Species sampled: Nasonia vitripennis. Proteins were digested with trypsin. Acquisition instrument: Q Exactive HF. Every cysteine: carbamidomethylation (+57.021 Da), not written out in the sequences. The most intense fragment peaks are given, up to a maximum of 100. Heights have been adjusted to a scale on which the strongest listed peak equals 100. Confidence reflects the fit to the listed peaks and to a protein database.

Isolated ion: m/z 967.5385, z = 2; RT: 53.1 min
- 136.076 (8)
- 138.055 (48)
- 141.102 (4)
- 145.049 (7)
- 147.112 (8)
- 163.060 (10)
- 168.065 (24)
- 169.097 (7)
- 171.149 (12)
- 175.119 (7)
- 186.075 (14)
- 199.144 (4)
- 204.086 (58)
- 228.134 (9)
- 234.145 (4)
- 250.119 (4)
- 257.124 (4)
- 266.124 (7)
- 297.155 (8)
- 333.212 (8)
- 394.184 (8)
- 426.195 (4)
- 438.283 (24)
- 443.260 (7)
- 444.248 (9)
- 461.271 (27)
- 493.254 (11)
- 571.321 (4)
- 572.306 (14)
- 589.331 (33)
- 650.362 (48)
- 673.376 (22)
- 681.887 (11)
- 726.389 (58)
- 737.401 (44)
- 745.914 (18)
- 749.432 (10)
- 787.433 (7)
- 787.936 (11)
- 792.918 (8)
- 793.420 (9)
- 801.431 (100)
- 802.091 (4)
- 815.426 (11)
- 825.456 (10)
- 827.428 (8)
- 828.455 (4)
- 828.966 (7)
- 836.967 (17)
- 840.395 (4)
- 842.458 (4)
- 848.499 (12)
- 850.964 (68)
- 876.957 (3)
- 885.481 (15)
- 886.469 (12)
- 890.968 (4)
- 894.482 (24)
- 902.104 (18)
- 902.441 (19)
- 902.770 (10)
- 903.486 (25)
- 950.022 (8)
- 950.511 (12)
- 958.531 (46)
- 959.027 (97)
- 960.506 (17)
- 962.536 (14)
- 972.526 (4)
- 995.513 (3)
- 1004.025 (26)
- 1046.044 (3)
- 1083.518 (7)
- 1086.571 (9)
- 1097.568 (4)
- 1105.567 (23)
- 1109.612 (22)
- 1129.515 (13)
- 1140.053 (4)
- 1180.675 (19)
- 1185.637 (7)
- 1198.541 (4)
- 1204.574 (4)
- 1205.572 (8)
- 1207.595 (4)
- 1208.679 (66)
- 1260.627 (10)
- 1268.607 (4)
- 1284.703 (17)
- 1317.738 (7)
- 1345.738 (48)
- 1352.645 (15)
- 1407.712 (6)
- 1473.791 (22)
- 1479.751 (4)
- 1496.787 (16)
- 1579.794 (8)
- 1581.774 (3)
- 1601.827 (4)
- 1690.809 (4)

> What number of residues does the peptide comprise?
17 residues long.

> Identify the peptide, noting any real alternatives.
APIRPDVVNFVHQQVSK
Probability correct: 0.99
Competing matches: n/a

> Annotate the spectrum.
y1 at 147.112; y2 at 234.145; y3 at 333.212; y4 at 461.271; y5 at 589.331; y6 at 726.389; y7 at 825.456; y8 at 972.526; y9 at 1086.571; y10 at 1185.637; y11 at 1284.703; y13 at 1496.787; b2 at 169.097; b4 at 438.283; b6 at 650.362; b7 at 749.432; b8 at 848.499; b9 at 962.536; b10 at 1109.612; b11 at 1208.679; b12 at 1345.738; b12++ at 673.376; b13 at 1473.791; b13++ at 737.401; b14++ at 801.431; b15++ at 850.964; b16++ at 894.482; y4-H2O at 443.260; y4-NH3 at 444.248; y5-H2O at 571.321; y5-NH3 at 572.306; y13-NH3 at 1479.751; b14-NH3++ at 792.918; b15-NH3++ at 842.458; b16-H2O++ at 885.481; a2 at 141.102; a12 at 1317.738; p-H2O++ at 958.531; p-NH3++ at 959.027; int VV-CO at 171.149; int VV at 199.144; int QV at 228.134; int QQ at 257.124; int HQ at 266.124; int HQQ at 394.184; int VHQQ at 493.254; b14-NH3++ isotope at 793.420

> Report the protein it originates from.
Large ribosomal subunit protein uL4 C-terminal domain-containing protein (100114585, A0A7M7G9F4), residues 32 to 48.

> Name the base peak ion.
m/z 801.431 represents b14++, namely the first 14 residues (APIRPDVVNFVHQQ), charge 2+.

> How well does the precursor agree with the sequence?
By calculation the m/z is 967.5340, which means an error of +4.7 ppm.

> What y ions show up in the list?
y1, y2, y3, y4, y5, y6, y7, y8, y9, y10, y11 and y13.